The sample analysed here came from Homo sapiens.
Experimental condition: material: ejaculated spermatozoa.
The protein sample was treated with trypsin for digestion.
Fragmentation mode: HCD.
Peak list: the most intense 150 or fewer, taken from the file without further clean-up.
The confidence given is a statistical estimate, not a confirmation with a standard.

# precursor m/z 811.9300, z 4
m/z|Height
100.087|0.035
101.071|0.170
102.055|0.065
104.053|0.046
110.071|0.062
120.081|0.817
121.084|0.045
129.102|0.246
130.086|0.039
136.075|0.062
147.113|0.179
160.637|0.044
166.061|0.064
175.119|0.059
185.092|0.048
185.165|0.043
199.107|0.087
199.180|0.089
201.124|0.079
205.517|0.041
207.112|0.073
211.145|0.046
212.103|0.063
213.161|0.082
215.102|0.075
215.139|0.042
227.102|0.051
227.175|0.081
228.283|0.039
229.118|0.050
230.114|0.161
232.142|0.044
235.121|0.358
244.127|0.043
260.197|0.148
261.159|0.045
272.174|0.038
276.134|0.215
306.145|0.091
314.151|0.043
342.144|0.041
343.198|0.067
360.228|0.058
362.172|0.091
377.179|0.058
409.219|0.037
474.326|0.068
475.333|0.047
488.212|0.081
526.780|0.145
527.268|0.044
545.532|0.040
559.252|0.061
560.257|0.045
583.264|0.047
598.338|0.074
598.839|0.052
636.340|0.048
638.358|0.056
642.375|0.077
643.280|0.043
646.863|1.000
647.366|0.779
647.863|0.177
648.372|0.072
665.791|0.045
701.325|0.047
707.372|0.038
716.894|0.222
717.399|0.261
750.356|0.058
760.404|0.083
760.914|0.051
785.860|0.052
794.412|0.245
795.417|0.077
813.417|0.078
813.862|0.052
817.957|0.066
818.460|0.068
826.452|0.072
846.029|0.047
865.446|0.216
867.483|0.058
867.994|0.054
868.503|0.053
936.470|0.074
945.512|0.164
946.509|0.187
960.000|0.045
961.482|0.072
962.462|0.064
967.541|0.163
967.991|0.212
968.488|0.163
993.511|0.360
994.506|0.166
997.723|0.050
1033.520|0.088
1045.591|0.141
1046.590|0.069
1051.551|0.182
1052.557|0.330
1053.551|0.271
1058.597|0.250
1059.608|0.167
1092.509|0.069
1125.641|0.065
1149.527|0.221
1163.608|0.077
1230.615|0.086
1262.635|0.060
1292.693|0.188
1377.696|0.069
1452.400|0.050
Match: QTFQAFSEMLQSLVVKDPHLENLDTIIK (90%)
Modifications: none
Elemental formula: C146H234N36O45S
Explained intensity: 48%
Protein's organism: Homo sapiens
Measured neutral mass: 3243.691 Da
Marked peaks: a1 (101.071) | immonium E (102.055) | immonium M (104.053) | immonium H (110.071) | immonium F (120.081) | immonium F 13C (121.084) | y1-H2O (129.102) | y1-NH3 (130.086) | y1 (147.113) | b2-H2O (212.103) | b2 (230.114) | y2 (260.197) | int(AFS) (306.145) | int(VKD) (343.198) | b3 (377.179) | y4 (474.326) | b4-NH3 (488.212) | b5-NH3 (559.252) | b5-NH3 13C (560.257) | y10²⁺ (598.338) | y10²⁺ 13C (598.839) | y11-NH3²⁺ (638.358) | y11²⁺ (646.863) | y11²⁺ 13C (647.366) | y11²⁺ 13C2 (647.863) | y14²⁺ (817.957) | y14²⁺ 13C (818.460) | y15²⁺ (867.483) | y8 (945.512) | y8 13C (946.509) | y17²⁺ (967.541) | b17-H2O²⁺ (967.991) | b17-H2O²⁺ 13C (968.488) | b27³⁺ (1033.520) | y9 (1058.597) | y9 13C (1059.608) | y11 (1292.693) | b24-NH3²⁺ (1377.696)